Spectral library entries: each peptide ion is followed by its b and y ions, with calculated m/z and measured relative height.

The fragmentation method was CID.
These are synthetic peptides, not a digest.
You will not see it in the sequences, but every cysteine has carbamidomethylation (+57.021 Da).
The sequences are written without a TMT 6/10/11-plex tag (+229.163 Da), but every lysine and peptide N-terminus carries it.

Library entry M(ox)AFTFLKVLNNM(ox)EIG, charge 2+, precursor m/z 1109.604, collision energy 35
377.206: I = 3 (b1)
595.311: I = 5 (b3)
657.388: I = 5 (b7++)
693.287: I = 8 (y6)
696.359: I = 5 (b4)
706.922: I = 10 (b8++)
761.929: I = 3 (y11++)
763.464: I = 21 (b9++)
806.371: I = 8 (y7)
820.486: I = 15 (b10++)
843.427: I = 8 (b5)
877.507: I = 23 (b11++)
885.987: I = 5 (y13++)
905.440: I = 5 (y8)
921.505: I = 13 (y14++)
951.025: I = 26 (b12++)
956.511: I = 13 (b6)
1015.546: I = 62 (b13++)
1072.088: I = 100 (b14++)
1262.698: I = 8 (y9)
1313.769: I = 10 (b7)
1375.782: I = 8 (y10)
1412.838: I = 10 (b8)
1522.850: I = 5 (y11)
1525.922: I = 13 (b9)
1623.898: I = 5 (y12)
1770.966: I = 3 (y13)
1842.003: I = 3 (y14)

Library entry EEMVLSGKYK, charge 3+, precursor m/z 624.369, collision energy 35
359.213: I = 29 (b1)
376.276: I = 33 (y1)
448.802: I = 12 (y3++)
477.313: I = 38 (y4++)
488.255: I = 62 (b2)
520.829: I = 67 (y5++)
539.339: I = 38 (y2)
577.371: I = 38 (y6++)
666.883: I = 46 (b8++)
692.425: I = 79 (y8++)
718.364: I = 46 (b4)
748.415: I = 42 (b9++)
756.947: I = 100 (y9++)
831.448: I = 33 (b5)
918.480: I = 12 (b6)
953.618: I = 12 (y4)
975.502: I = 4 (b7)
1040.651: I = 17 (y5)
1153.734: I = 12 (y6)

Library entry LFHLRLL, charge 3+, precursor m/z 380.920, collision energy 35
314.194: I = 21 (b3++)
326.219: I = 17 (y5++)
343.254: I = 100 (b1)
370.736: I = 3 (b4++)
399.753: I = 1 (y6++)
401.287: I = 15 (y3)
448.787: I = 7 (b5++)
490.323: I = 44 (b2)
505.329: I = 4 (b6++)
514.371: I = 59 (y4)
627.382: I = 4 (b3)
651.430: I = 3 (y5)

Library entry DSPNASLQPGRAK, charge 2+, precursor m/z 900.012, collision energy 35
345.197: I = 8 (b1)
376.276: I = 2 (y1)
432.229: I = 4 (b2)
447.313: I = 2 (y2)
603.414: I = 1 (y3)
635.875: I = 1 (y10++)
643.325: I = 3 (b4)
660.435: I = 1 (y4)
676.860: I = 3 (b11++)
684.401: I = 5 (y11++)
712.378: I = 5 (b12++)
714.362: I = 3 (b5)
727.917: I = 100 (y12++)
757.488: I = 18 (y5)
801.394: I = 3 (b6)
885.547: I = 5 (y6)
914.478: I = 3 (b7)
998.631: I = 3 (y7)
1042.537: I = 13 (b8)
1085.663: I = 4 (y8)
1156.700: I = 2 (y9)
1352.712: I = 1 (b11)
1367.796: I = 8 (y11)
1423.749: I = 1 (b12)
1454.828: I = 10 (y12)

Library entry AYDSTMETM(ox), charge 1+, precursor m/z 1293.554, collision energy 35
464.271: I = 6 (b2)
579.298: I = 63 (b3)
666.330: I = 9 (b4)
767.377: I = 24 (b5)
898.418: I = 38 (b6)
993.354: I = 4 (y8)
1027.460: I = 100 (b7)
1128.508: I = 74 (b8)

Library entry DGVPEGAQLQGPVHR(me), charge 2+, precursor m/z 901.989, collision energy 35
345.197: I = 15 (b1)
402.219: I = 21 (b2)
474.772: I = 4 (y8++)
501.287: I = 47 (b3)
522.315: I = 3 (y4)
538.802: I = 4 (y10++)
579.336: I = 9 (y5)
598.340: I = 2 (b4)
603.323: I = 1 (y11++)
651.849: I = 10 (y12++)
701.383: I = 3 (y13++)
707.395: I = 7 (y6)
727.382: I = 21 (b5)
729.894: I = 6 (y14++)
784.404: I = 5 (b6)
807.925: I = 6 (b14++)
820.479: I = 27 (y7)
855.441: I = 12 (b7)
948.537: I = 5 (y8)
983.500: I = 7 (b8)
1019.574: I = 4 (y9)
1076.596: I = 27 (y10)
1096.584: I = 5 (b9)
1205.639: I = 4 (y11)
1224.642: I = 10 (b10)
1281.664: I = 4 (b11)
1302.691: I = 100 (y12)
1401.760: I = 3 (y13)
1458.781: I = 17 (y14)
1477.785: I = 5 (b13)
1614.844: I = 13 (b14)

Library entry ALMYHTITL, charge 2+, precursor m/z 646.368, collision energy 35
233.150: I = 1 (y2)
423.231: I = 11 (b5++)
473.755: I = 47 (b6++)
530.297: I = 41 (b7++)
545.332: I = 17 (b3)
580.820: I = 100 (b8++)
584.340: I = 4 (y5)
708.395: I = 9 (b4)
747.404: I = 2 (y6)
845.454: I = 10 (b5)
946.502: I = 5 (b6)
1059.586: I = 2 (b7)

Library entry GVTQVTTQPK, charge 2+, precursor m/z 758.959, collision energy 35
287.192: I = 7 (b1)
376.276: I = 10 (y1)
386.260: I = 14 (b2)
473.328: I = 100 (y2)
487.308: I = 10 (b3)
601.387: I = 7 (y3)
615.366: I = 25 (b4)
702.435: I = 15 (y4)
714.435: I = 30 (b5)
803.482: I = 30 (y5)
815.482: I = 14 (b6)
902.551: I = 14 (y6)
916.530: I = 11 (b7)
1030.609: I = 7 (y7)
1044.589: I = 45 (b8)
1131.657: I = 14 (y8)
1230.725: I = 2 (y9)

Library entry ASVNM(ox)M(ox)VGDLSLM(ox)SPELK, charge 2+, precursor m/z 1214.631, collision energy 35
376.276: I = 20 (y1)
489.360: I = 20 (y2)
715.455: I = 60 (y4)
802.487: I = 60 (y5)
949.523: I = 20 (y6)
1149.639: I = 60 (y8)
1166.538: I = 80 (b9)
1262.723: I = 100 (y9)
1434.771: I = 40 (y11)

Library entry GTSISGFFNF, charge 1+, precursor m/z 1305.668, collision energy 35
388.239: I = 4 (b2)
475.271: I = 17 (b3)
588.355: I = 33 (b4)
631.287: I = 3 (y5)
675.387: I = 37 (b5)
718.320: I = 2 (y6)
732.409: I = 38 (b6)
831.404: I = 1 (y7)
879.477: I = 84 (b7)
1026.546: I = 68 (b8)
1140.589: I = 100 (b9)

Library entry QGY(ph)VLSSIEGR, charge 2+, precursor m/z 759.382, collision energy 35
232.140: I = 38 (y2)
358.229: I = 56 (b1)
361.183: I = 26 (y3)
415.250: I = 18 (b2)
474.267: I = 24 (y4)
561.299: I = 52 (y5)
648.331: I = 56 (y6)
658.280: I = 48 (b3)
761.415: I = 2 (y7)
860.484: I = 29 (y8)
870.432: I = 79 (b5)
957.464: I = 10 (b6)
1044.496: I = 13 (b7)
1103.513: I = 14 (y9)
1157.581: I = 8 (b8)
1160.535: I = 100 (y10)
1286.623: I = 96 (b9)
1343.645: I = 34 (b10)

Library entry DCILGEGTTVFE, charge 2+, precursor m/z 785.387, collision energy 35
295.129: I = 36 (y2)
394.197: I = 2 (y3)
495.245: I = 5 (y4)
618.312: I = 7 (b3)
653.314: I = 30 (y6)
731.396: I = 30 (b4)
839.378: I = 20 (y8)
917.460: I = 39 (b6)
952.462: I = 5 (y9)
974.481: I = 5 (b7)
1075.529: I = 9 (b8)
1176.577: I = 14 (b9)
1275.645: I = 100 (b10)